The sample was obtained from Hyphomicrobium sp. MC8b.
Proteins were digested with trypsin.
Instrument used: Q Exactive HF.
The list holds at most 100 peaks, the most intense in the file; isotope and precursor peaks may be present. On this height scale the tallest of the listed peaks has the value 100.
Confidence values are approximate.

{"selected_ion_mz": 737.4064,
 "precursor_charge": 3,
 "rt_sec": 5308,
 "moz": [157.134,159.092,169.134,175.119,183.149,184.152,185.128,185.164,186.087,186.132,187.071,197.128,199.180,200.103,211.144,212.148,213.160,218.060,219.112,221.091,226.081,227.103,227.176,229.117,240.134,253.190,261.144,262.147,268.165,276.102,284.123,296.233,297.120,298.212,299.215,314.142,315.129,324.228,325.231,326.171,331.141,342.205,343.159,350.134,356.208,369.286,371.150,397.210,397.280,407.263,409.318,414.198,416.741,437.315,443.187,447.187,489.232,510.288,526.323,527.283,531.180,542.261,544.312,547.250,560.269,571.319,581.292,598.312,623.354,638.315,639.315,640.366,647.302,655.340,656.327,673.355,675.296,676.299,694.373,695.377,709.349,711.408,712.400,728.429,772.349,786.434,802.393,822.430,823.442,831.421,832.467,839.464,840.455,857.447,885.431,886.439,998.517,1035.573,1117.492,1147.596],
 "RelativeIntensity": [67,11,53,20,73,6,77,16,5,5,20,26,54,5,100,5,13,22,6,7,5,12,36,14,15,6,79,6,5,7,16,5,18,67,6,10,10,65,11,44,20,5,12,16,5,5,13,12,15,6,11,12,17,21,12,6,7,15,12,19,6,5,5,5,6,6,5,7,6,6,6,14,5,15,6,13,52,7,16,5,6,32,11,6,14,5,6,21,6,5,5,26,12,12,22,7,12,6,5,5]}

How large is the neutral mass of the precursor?
The neutral mass is 2209.197 Da, from (m/z − 1.00728) × 3.

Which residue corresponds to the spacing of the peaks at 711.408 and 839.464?
The match is glutamine (Q): gap 128.056, residue mass 128.059.

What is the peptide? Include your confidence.
AILVENAQPVEYGEPLIIIE
Confidence: 99%
Lower-ranked matches: n/a

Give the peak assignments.
157.134 a(2), 185.128 b(2), 186.132 b(2) M+1, 261.144 y(2), 262.147 y(2) M+1, 284.123 GEP internal, 297.120 ENA-H2O internal, 298.212 b(3), 299.215 b(3) M+1, 315.129 ENA internal, 324.228 PLI internal, 325.231 PLI internal M+1, 326.171 PVE internal, 342.205 LVE internal, 343.159 VEN internal, 350.134 EYG internal, 369.286 a(4), 397.210 GEPL internal, 397.280 b(4), 414.198 VENA internal, 437.315 PLII internal, 443.187 ENAQ internal, 447.187 YGEP internal, 489.232 PVEY internal, 526.323 b(5), 640.366 b(6), 675.296 PVEYGE internal, 676.299 PVEYGE internal M+1, 694.373 b(7)-NH3, 695.377 b(7)-NH3 M+1, 711.408 b(7), 822.430 b(8)-NH3, 839.464 b(8), 1147.596 b(11)-NH3

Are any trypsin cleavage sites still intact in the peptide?
There are none.